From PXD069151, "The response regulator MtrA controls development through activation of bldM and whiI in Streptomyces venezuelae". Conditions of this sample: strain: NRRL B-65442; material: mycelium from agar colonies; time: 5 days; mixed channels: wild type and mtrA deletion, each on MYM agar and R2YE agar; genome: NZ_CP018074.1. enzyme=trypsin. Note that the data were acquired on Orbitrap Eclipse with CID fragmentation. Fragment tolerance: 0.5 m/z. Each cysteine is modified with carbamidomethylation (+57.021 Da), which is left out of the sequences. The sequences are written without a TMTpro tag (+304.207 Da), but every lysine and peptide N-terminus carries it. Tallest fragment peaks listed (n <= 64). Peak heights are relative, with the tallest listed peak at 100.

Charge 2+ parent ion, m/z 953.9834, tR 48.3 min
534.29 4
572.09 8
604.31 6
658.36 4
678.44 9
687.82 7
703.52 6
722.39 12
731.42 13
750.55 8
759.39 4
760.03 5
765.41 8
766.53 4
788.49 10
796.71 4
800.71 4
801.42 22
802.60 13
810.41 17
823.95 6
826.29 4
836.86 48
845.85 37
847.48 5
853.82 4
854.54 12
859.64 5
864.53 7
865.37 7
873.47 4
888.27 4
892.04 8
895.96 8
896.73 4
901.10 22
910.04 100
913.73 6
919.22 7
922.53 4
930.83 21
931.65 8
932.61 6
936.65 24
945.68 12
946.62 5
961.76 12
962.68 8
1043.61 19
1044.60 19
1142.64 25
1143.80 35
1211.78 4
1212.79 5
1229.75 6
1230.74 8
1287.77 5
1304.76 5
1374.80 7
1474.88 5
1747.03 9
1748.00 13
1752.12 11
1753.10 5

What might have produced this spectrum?
TMGHAGAIVSGSSGTAQA - 99%

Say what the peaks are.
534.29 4 y6
572.09 8 b9++
604.31 6 y7-NH3
658.36 4 ?
678.44 9 y8
687.82 7 ?
703.52 6 a4
722.39 12 ?
731.42 13 b4
750.55 8 ?
759.39 4 ?
760.03 5 ?
765.41 8 y9
766.53 4 y9 isotope
788.49 10 ?
796.71 4 ?
800.71 4 ?
801.42 22 ?
802.60 13 ?
810.41 17 ?
823.95 6 ?
826.29 4 ?
836.86 48 ?
845.85 37 b16++
847.48 5 y10-NH3
853.82 4 ?
854.54 12 ?
859.64 5 b6
864.53 7 y10
865.37 7 ?
873.47 4 ?
888.27 4 ?
892.04 8 ?
895.96 8 ?
896.73 4 ?
901.10 22 ?
910.04 100 ?
913.73 6 ?
919.22 7 ?
922.53 4 ?
930.83 21 b7
931.65 8 b7 isotope
932.61 6 ?
936.65 24 ?
945.68 12 ?
946.62 5 ?
961.76 12 ?
962.68 8 ?
1043.61 19 b8
1044.60 19 ?
1142.64 25 b9
1143.80 35 ?
1211.78 4 b10-H2O
1212.79 5 ?
1229.75 6 b10
1230.74 8 ?
1287.77 5 ?
1304.76 5 ?
1374.80 7 ?
1474.88 5 ?
1747.03 9 ?
1748.00 13 ?
1752.12 11 ?
1753.10 5 ?

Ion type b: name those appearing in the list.
b4, b6, b7, b8, b9, b10 and b16.

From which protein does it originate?
Succinate--CoA ligase [ADP-forming] subunit alpha (sucD, A0A5P2DU92), residues 248 to 265.

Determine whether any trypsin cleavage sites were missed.
No missed sites.

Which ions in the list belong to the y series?
y6, y8, y9 and y10.